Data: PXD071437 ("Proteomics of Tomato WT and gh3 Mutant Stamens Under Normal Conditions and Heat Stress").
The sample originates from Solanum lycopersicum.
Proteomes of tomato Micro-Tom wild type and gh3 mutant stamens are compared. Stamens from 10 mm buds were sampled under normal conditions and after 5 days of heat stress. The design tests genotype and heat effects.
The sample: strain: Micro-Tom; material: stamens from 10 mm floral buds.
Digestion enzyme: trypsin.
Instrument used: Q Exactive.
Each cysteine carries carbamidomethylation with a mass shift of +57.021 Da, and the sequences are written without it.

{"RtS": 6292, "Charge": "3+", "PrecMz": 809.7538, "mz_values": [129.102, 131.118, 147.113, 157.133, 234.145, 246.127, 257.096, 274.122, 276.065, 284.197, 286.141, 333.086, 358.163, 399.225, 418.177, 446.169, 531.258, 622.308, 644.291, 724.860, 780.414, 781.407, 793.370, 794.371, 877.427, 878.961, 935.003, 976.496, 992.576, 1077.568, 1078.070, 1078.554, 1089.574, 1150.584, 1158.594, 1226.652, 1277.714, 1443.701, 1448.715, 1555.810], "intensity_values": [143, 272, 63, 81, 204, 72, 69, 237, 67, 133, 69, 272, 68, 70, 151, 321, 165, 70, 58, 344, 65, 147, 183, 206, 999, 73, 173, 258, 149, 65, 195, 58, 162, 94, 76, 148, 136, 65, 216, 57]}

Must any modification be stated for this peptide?
No, nothing to report.

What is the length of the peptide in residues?
Number of residues: 23.

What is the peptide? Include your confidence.
ICDGILSLLESHLVPSASTAESK
Match confidence: confident, 99%
Other possibilities: n/a

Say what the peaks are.
y1-H2O+ = 129.102; y1+ = 147.113; y2+ = 234.145; a2+ = 246.127; b2+ = 274.122; CD internal = 276.065; GIL internal = 284.197; DGI internal = 286.141; CDG internal = 333.086; DGIL internal = 399.225; a4+ = 418.177; b4+ = 446.169; y6+ = 622.308; y9+ = 877.427; y18++ = 935.003; y10+ = 976.496; y21++ = 1077.568; y11+ = 1089.574; y15+ = 1555.810

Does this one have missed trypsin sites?
None present.

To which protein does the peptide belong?
14-3-3 domain-containing protein (LOC101255667, A0A3Q7G5G1), residues 98 to 120.

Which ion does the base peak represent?
That peak, m/z 877.427, is y9+: the last 9 residues (PSASTAESK), charge 1+.

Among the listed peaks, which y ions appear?
y1, y2, y6, y9, y10, y11, y15, y18 and y21.